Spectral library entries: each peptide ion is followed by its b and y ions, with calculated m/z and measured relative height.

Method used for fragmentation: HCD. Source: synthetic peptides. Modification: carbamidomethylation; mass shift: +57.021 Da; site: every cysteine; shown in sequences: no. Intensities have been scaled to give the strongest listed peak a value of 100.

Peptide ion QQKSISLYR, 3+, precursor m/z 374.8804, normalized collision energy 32
#1 866.5094; 3 "y7"
#2 738.4145; 17 "y6"
#3 651.3824; 9 "y5"
#4 538.2984; 100 "y4"
#5 472.2514; 4 "b4"
#6 451.2664; 44 "y3"
#7 338.1823; 63 "y2"
#8 175.1190; 57 "y1"

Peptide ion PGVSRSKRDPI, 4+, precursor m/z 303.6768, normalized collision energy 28
#1 715.4097; 5 "y6"
#2 529.3093; 8 "y9^2+"
#3 500.2827; 3 "y4"
#4 492.2727; 52 "b9^2+"
#5 479.7751; 100 "y8^2+"
#6 372.2158; 8 "y10^3+"
#7 360.8685; 8 "b10^3+"
#8 353.2086; 6 "y9^3+"
#9 328.5175; 70 "b9^3+"
#10 290.1752; 7 "b8^3+"
#11 254.1499; 2 "b3"
#12 249.1452; 3 "b5^2+"
#13 229.1547; 51 "y2"
#14 155.0815; 12 "b2"
#15 132.1019; 6 "y1"

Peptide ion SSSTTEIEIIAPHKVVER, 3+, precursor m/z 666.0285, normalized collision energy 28
#1 1290.7528; 6 "y11"
#2 1161.7102; 7 "y10"
#3 1061.5361; 2 "b10"
#4 1048.6262; 20 "y9"
#5 955.0231; 8 "y17^2+"
#6 935.5421; 26 "y8"
#7 911.5071; 95 "y16^2+"
#8 867.9911; 54 "y15^2+"
#9 864.5050; 45 "y7"
#10 835.3680; 3 "b8"
#11 817.4672; 100 "y14^2+"
#12 767.4523; 43 "y6"
#13 766.9434; 74 "y13^2+"
#14 702.4221; 86 "y12^2+"
#15 645.8801; 69 "y11^2+"
#16 630.3933; 4 "y5"
#17 593.2413; 5 "b6"
#18 581.3588; 31 "y10^2+"
#19 524.8167; 21 "y9^2+"
#20 502.2984; 6 "y4"
#21 468.2747; 23 "y8^2+"
#22 432.7561; 22 "y7^2+"
#23 384.2298; 7 "y6^2+"
#24 262.1034; 1 "b3"
#25 175.1190; 8 "y1"
#26 175.0713; 34 "b2"

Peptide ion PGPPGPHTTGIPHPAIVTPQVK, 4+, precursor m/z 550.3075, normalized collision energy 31
#1 1012.5211; 21 "b11"
#2 974.0442; 8 "y19^2+"
#3 952.5826; 33 "y9"
#4 864.4650; 11 "b18^2+"
#5 855.5298; 19 "y8"
#6 784.4927; 37 "y7"
#7 779.9512; 17 "y15^2+"
#8 729.4274; 8 "y14^2+"
#9 701.0566; 50 "y21^3+"
#10 682.0494; 35 "y20^3+"
#11 671.4086; 28 "y6"
#12 649.6985; 32 "y19^3+"
#13 640.3202; 6 "b7"
#14 623.8200; 20 "b13^2+"
#15 593.8508; 14 "y11^2+"
#16 576.6458; 5 "b18^3+"
#17 572.3402; 17 "y5"
#18 555.2905; 11 "b12^2+"
#19 542.9632; 6 "b17^3+"
#20 509.9404; 7 "b16^3+"
#21 506.7642; 28 "b11^2+"
#22 503.2613; 11 "b6"
#23 476.7949; 100 "y9^2+"
#24 472.2457; 16 "b15^3+"
#25 471.2926; 26 "y4"
#26 450.2221; 11 "b10^2+"
#27 416.2158; 21 "b13^3+"
#28 406.2085; 10 "b5"
#29 371.1876; 5 "b8^2+"
#30 320.6637; 16 "b7^2+"
#31 252.1343; 7 "b3"
#32 246.1812; 12 "y2"
#33 155.0815; 39 "b2"
#34 147.1128; 25 "y1"

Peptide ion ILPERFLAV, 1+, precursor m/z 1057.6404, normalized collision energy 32
#1 944.5564; 11 "y8"
#2 940.5615; 62 "b8"
#3 869.5244; 21 "b7"
#4 831.4723; 67 "y7"
#5 756.4403; 26 "b6"
#6 609.3719; 78 "b5"
#7 605.3770; 100 "y5"
#8 227.1754; 11 "b2"

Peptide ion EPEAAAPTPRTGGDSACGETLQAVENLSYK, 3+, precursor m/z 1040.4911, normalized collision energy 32
#1 1451.7377; 23 "y13"
#2 1311.6268; 33 "y25^2+"
#3 1276.1083; 84 "y24^2+"
#4 1265.6736; 35 "y11"
#5 1177.0581; 21 "y22^2+"
#6 1164.6259; 34 "y10"
#7 1051.5419; 73 "y9"
#8 923.4833; 100 "y8"
#9 852.4462; 87 "y7"
#10 753.3777; 99 "y6"
#11 624.3351; 77 "y5"
#12 569.2566; 48 "b6"
#13 510.2922; 20 "y4"
#14 498.2195; 43 "b5"
#15 427.1823; 25 "b4"
#16 397.2082; 99 "y3"
#17 356.1452; 21 "b3"
#18 310.1761; 33 "y2"
#19 227.1026; 74 "b2"
#20 199.1077; 52 "y3^2+"
#21 147.1128; 42 "y1"

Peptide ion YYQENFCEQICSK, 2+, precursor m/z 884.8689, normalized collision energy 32
#1 1442.6039; 12 "y11"
#2 1314.5453; 33 "y10"
#3 1185.5027; 37 "y9"
#4 1071.4598; 39 "y8"
#5 924.3914; 64 "y7"
#6 764.3607; 36 "y6"
#7 635.3181; 25 "y5"
#8 593.2550; 4 "y9^2+"
#9 507.2596; 47 "y4"
#10 455.1925; 20 "b3"
#11 394.1755; 100 "y3"
#12 327.1339; 27 "b2"
#13 234.1448; 31 "y2"
#14 147.1128; 21 "y1"

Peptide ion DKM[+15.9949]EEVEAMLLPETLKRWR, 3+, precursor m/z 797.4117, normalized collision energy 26
#1 1074.0530; 82 "y17^2+"
#2 1000.5353; 100 "y16^2+"
#3 936.0140; 44 "y15^2+"
#4 871.4927; 86 "y14^2+"
#5 821.9585; 69 "y13^2+"
#6 757.4372; 36 "y12^2+"
#7 748.3182; 14 "b6"
#8 721.9186; 16 "y11^2+"
#9 656.3984; 13 "y10^2+"
#10 649.2498; 13 "b5"
#11 543.3143; 21 "y8^2+"
#12 520.2072; 11 "b4"
#13 430.2667; 7 "y6^2+"
#14 391.1646; 22 "b3"
#15 244.1292; 58 "b2"
#16 175.1190; 31 "y1"